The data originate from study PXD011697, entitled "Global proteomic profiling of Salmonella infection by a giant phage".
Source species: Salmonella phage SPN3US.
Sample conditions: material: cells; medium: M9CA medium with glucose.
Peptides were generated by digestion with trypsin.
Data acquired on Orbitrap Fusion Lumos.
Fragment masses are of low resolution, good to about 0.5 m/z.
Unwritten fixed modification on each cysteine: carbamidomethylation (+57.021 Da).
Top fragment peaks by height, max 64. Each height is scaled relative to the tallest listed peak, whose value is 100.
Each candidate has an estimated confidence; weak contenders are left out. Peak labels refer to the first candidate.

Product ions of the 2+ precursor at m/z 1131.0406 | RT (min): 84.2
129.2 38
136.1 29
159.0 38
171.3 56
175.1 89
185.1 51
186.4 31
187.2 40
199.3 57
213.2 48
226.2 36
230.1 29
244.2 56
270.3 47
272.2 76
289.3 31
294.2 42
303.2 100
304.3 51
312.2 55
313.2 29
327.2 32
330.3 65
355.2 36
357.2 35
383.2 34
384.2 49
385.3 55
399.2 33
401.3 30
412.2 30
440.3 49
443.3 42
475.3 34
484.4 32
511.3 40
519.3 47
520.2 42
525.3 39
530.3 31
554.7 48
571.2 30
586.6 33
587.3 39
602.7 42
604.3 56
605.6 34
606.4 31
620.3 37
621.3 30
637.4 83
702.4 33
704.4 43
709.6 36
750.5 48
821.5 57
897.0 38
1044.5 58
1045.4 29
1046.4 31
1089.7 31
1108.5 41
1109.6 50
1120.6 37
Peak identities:
* 175.1 = y(1)
* 637.4 = y(5)
* 750.5 = y(6)
* 821.5 = y(7)
* 1120.6 = y(10)
* 272.2 = b(3)
* 385.3 = b(4)
* 571.2 = b(6)
* 244.2 = a(3)
First choice: GDVLADGPSTDLGELALGQNM[+31.9898]R
Conf.: very low, 35%
Neutral mass: 2260.067 Da